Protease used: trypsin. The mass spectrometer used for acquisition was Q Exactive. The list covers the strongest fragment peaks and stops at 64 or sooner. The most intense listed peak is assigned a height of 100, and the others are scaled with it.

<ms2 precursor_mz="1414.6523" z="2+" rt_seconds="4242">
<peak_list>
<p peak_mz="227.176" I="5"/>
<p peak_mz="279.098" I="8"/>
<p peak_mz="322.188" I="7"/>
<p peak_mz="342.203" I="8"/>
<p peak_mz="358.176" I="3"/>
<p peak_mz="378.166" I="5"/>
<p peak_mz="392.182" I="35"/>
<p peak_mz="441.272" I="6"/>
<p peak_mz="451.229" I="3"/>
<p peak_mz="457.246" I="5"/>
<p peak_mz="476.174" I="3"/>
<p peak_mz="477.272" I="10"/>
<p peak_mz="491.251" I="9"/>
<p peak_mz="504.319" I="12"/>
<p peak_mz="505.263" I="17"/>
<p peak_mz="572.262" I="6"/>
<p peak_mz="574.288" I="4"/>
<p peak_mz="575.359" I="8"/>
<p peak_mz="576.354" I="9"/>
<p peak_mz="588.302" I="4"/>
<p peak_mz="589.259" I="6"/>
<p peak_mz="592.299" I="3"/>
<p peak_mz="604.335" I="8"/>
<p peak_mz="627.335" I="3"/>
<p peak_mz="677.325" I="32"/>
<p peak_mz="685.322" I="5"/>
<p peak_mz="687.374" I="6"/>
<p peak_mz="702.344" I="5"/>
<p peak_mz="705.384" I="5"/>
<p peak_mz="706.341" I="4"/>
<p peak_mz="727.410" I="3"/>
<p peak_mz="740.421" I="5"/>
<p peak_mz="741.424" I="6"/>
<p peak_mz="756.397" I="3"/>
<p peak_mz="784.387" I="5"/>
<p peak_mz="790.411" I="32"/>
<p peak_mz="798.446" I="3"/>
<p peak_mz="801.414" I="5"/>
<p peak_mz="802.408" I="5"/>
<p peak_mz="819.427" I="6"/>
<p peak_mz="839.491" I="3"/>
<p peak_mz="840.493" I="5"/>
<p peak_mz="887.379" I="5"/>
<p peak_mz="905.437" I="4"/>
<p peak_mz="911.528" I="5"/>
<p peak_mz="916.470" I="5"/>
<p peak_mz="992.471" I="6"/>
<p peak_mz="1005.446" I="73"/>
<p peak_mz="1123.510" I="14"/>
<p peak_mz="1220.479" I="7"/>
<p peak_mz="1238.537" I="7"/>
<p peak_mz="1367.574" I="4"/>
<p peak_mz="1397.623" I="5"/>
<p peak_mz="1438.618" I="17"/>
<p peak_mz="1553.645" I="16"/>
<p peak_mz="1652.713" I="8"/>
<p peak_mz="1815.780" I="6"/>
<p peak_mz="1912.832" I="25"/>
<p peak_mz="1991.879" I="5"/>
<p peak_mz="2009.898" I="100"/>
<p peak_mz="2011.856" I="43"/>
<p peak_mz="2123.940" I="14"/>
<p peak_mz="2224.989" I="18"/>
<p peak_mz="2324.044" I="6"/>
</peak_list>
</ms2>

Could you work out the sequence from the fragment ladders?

Precursor m/z 1414.6523 at 2+ works out to 2827.290 Da neutral mass.

We read the y series from the C-terminus, starting from water plus a proton (19.018):
y2 322.188: +303.170 = a gap that may be F + R (this step gives no order)
y3 451.229: +129.041 = E
y5 677.325: +226.096 = a gap that may be E + P (this step gives no order)
y6 790.411: +113.086 = L/I
y7 905.437: +115.026 = D
y8 992.471: +87.034 = S
y9 1123.510: +131.039 = M
y10 1238.537: +115.027 = D
y11 1367.574: +129.037 = E
y12 1438.618: +71.044 = A
y13 1553.645: +115.027 = D
y14 1652.713: +99.068 = V
y15 1815.780: +163.067 = Y
y16 1912.832: +97.052 = P
y17 2009.898: +97.066 = P
y18 2123.940: +114.042 = N
y19 2224.989: +101.049 = T
y20 2324.044: +99.055 = V
Step from the last y ion to MH+: 504.25 = an open gap

For the b series, read from the N-terminus and start from a proton (1.007):
b2 279.098: +278.091 = a gap that may be D + Y, or F + M, or M + M(+15.99) (this step gives no order)
b3 392.182: +113.084 = L/I
b4 505.263: +113.081 = L/I
b5 604.335: +99.072 = V
b6 705.384: +101.049 = T
b7 819.427: +114.043 = N

Combined: [278.091 Da]LLVTNPPYVDAEDMSDL[226.096 Da]E[303.170 Da]. These steps give only the mass of each gap. L is written for L/I.

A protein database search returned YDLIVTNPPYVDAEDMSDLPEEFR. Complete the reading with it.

YD accounts for the 278.091 gap (calc. 278.090).
PE accounts for the 226.096 gap (calc. 226.095).
FR accounts for the 303.170 gap (calc. 303.170).
The peptide's calculated mass is 2827.290 Da.

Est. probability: 0.99
Ion assignments:
227.18 → internal-LI
279.10 → b2
322.19 → y2
342.20 → internal-DLI
358.18 → internal-PPY
378.17 → internal-YVD
392.18 → b3
441.27 → internal-DLIV
451.23 → y3
457.25 → internal-PPYV
477.27 → a4
505.26 → b4
604.34 → b5
677.33 → y5
687.37 → b6-H2O
705.38 → b6
790.41 → y6
801.41 → b7-H2O
802.41 → b7-H2O M+1
819.43 → b7
905.44 → y7
992.47 → y8
1005.45 → y17++
1123.51 → y9
1238.54 → y10
1367.57 → y11
1438.62 → y12
1553.65 → y13
1652.71 → y14
1815.78 → y15
1912.83 → y16
1991.88 → y17-H2O
2009.90 → y17
2123.94 → y18
2224.99 → y19
2324.04 → y20